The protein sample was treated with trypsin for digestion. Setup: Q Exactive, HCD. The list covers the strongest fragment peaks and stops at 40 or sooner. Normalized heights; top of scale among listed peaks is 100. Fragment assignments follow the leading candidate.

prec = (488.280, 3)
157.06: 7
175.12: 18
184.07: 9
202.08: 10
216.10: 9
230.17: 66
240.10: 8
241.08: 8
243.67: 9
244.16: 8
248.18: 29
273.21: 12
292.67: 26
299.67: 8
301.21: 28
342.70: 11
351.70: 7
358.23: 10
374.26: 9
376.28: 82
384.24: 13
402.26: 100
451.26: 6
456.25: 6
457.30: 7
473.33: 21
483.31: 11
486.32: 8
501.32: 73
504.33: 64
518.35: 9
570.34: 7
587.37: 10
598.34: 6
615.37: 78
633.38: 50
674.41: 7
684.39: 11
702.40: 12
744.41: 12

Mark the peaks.
y1 +K(tmt) = 376.28; y2 +Q = 504.33; y3 +E = 633.38; b1 +(tmt)-A = 301.21; b2 +T = 402.26; b3 +V = 501.32; b4 +N = 615.37; b5 +S = 702.40; y2-H2O = 486.32; y2-NH3^2 = 244.16; y4-NH3 = 744.41; b2-H2O = 384.24; b3-H2O = 483.31; b4-NH3 = 598.34; b5-H2O = 684.39; a1 = 273.21; a2 = 374.26; a3 = 473.33; a4 = 587.37; a5 = 674.41; internal-NS-H2O = 184.07; internal-NS = 202.08; internal-SQ = 216.10; tag ion = 230.17

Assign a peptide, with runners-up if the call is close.
(tmt)-ATVNSQEQK(tmt)
P(correct): 99%
Other possibilities: -

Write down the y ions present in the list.
y1, y2 and y3.

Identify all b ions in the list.
b1, b2, b3, b4 and b5.

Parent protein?
Dual specificity mitogen-activated protein kinase kinase 6 (MAP2K6, P52564), residues 86 to 94 (shared; other genes: 1).